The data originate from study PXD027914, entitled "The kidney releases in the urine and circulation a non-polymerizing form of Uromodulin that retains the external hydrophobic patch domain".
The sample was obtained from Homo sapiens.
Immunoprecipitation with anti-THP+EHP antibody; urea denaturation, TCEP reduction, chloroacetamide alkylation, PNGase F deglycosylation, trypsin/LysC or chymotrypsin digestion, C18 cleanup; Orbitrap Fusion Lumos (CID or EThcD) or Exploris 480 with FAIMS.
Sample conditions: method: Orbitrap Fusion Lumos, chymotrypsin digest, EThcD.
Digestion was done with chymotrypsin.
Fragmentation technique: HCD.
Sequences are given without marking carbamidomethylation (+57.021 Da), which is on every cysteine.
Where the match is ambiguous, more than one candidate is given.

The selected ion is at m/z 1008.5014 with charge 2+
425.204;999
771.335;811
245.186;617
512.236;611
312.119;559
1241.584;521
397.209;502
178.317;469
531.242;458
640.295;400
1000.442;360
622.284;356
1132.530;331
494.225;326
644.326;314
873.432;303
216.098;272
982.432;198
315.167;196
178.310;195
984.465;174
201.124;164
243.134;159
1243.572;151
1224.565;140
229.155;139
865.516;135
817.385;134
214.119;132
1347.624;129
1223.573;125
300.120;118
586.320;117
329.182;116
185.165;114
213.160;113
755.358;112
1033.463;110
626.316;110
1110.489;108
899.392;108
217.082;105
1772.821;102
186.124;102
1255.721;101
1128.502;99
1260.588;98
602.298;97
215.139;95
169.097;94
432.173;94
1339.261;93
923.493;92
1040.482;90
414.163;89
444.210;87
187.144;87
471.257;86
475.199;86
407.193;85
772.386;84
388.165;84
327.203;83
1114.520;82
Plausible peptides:
#1 [Gln->pyro-Glu]-QAELSQMQTQISETNVIL (99%)
PTMs: cyclisation to pyroglutamate on the N-terminus
Molecular formula: C85H142N22O32S
Theoretical neutral mass: 2014.9881 Da
Precursor error: +0.1 ppm
Share of listed intensity explained: 66%
Bond coverage: 10 of 17
Protein: Keratin, type II cytoskeletal 1 (KRT1, P04264)
Protein positions: 320-337
Organism: Homo sapiens
Neutral mass: 2014.988 Da
Order taken from the database: Q1-E3, S12-V16
Labelled peaks: 185.165 internal VI-CO, 186.124 internal NV-CO, 201.124 internal LS, 213.160 internal VI, 214.119 internal NV, 215.139 internal EL-CO, 216.098 internal SQ, 217.082 internal SE, 243.134 internal EL, 245.186 y2, 312.119 b3, 315.167 internal TNV, 327.203 internal NVI, 329.182 internal LSQ, 388.165 internal QMQ, 397.209 a4, 407.193 b4-H2O, 425.204 b4, 432.173 internal SETN, 444.210 internal ETNV, 471.257 internal QTQI, 475.199 internal SQMQ, 494.225 b5-H2O, 512.236 b5, 622.284 b6-H2O, 640.295 b6, 771.335 b7, 899.392 b8, 982.432 b9-H2O, 1000.442 b9, 1110.489 b10-H2O, 1128.502 b10, 1223.573 b11-H2O, 1224.565 b11-NH3, 1241.584 b11